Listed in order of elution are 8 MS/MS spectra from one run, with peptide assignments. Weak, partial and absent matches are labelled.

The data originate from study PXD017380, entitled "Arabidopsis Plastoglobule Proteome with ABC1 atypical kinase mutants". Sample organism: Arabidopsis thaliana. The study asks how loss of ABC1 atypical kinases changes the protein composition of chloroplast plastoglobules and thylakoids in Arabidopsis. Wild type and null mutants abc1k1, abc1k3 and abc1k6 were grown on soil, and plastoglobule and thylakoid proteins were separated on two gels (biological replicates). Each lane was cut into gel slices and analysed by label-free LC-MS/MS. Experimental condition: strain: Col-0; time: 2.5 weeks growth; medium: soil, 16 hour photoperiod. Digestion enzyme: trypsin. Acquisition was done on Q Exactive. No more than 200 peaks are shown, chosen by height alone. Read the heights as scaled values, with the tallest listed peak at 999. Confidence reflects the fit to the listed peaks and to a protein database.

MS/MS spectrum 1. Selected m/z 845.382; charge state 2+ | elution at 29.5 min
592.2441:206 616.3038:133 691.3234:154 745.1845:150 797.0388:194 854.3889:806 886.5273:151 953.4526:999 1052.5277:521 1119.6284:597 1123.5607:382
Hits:
1. YSNSDAVVYVGC(+57.02)GE(+14.02)R (0.35)
2. something unlisted (0.65)
Labelled peaks:
y5	592.2441
y6	691.3234
y7	854.3889
y8	953.4526
y9	1052.5277
y10	1123.5607

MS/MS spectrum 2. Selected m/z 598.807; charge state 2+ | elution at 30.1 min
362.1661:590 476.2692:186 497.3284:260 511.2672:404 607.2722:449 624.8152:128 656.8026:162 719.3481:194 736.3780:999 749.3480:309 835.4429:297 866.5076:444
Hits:
1. FDVVPQHIQN (0.85)
2. something unlisted (0.15)
Calculated monoisotopic mass: 1195.5986 Da | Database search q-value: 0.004 | Cleavage: one end was not made by the enzyme
Labelled peaks:
b3	362.1661
y4	511.2672
y6-NH3	719.3481
y6	736.3780
y7	835.4429

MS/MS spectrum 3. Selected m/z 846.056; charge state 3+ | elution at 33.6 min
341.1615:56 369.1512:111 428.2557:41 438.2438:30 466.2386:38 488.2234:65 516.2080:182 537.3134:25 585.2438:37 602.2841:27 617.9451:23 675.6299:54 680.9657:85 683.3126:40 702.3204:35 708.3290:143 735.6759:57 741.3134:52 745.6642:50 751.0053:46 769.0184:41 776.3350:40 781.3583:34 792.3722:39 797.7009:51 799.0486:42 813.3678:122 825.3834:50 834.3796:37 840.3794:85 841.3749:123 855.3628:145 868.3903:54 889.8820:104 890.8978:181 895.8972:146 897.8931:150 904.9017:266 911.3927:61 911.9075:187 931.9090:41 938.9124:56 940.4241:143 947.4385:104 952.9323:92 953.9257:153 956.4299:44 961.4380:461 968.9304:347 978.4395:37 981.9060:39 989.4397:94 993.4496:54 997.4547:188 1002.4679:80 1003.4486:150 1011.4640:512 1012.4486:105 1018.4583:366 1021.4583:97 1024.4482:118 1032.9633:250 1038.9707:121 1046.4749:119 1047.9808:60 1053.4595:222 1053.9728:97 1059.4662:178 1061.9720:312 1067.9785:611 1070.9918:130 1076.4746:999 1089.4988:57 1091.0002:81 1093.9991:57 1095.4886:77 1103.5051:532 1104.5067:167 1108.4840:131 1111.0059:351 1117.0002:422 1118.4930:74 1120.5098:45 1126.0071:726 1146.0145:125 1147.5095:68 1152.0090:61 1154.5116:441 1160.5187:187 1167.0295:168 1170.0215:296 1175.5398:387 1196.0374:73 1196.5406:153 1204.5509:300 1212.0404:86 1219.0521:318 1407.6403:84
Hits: no peptide assigned

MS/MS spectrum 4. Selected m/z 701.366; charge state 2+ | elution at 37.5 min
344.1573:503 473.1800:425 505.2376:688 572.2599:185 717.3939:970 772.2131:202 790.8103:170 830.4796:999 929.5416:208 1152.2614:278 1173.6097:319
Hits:
1. DIDEVILVGGS(+27.99)TR (0.25)
2. DIDEVILVGGST(+27.99)R (0.10)
3. something unlisted (0.65)
Labelled peaks, taking the likeliest candidate:
b4	473.1800
y5	505.2376
b5	572.2599
y7	717.3939
y8	830.4796
y9	929.5416
y11	1173.6097

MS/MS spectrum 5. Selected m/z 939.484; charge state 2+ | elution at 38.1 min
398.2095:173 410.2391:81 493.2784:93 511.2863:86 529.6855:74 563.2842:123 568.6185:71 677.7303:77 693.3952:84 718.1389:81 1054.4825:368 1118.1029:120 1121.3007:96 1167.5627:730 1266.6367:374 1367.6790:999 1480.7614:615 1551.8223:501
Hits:
1. TPQALTVINYVDATESR (0.90)
Calculated monoisotopic mass: 1876.9531 Da | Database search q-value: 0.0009
Labelled peaks:
b4	398.2095
internal-PQAL	410.2391
b5-H2O	493.2784
b5	511.2863
y5	563.2842
b7-H2O	693.3952
y9	1054.4825
y10	1167.5627
y11	1266.6367
y12	1367.6790
y13	1480.7614
y14	1551.8223

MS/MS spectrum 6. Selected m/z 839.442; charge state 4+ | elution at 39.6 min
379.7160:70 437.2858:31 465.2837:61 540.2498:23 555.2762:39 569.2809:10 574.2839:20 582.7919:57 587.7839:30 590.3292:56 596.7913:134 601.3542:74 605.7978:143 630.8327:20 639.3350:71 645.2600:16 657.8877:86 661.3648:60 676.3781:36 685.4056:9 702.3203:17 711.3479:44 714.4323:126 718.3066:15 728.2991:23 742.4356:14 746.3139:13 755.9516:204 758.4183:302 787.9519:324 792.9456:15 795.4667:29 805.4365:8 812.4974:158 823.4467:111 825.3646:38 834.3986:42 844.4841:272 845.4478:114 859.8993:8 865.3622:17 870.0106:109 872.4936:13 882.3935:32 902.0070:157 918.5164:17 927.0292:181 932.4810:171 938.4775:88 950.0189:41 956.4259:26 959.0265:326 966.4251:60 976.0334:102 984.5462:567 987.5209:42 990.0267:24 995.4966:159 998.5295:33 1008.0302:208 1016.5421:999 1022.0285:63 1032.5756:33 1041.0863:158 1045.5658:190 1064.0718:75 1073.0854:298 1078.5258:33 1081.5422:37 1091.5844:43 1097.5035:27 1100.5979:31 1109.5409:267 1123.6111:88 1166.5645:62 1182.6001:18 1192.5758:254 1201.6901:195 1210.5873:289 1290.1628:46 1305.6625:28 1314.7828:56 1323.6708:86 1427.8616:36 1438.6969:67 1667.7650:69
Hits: not identified

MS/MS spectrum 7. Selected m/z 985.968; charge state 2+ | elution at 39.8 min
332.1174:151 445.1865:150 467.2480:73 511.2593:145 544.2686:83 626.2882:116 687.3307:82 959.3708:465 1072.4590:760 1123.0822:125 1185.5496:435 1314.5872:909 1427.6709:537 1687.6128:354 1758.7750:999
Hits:
1. IVSDEIELLW(+31.99)DDGYGSK (0.85)
2. something unlisted (0.15)
Calculated monoisotopic mass: 1969.9157 Da | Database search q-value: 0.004 | Organism: Arabidopsis thaliana
Labelled peaks:
y5	511.2593
b5	544.2686
y6	626.2882
y8	959.3708
y9	1072.4590
y10	1185.5496
y11	1314.5872
y12	1427.6709
y15	1758.7750

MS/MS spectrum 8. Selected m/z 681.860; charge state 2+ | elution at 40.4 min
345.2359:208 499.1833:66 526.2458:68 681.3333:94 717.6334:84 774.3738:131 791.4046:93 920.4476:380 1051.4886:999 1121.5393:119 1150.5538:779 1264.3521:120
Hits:
1. VLVMEW(+31.99)IDGIR (0.35)
2. something unlisted (0.65)
Labelled peaks:
y8²⁺	526.2458
y6-NH3	774.3738
y6	791.4046
y7	920.4476
y8	1051.4886
y9	1150.5538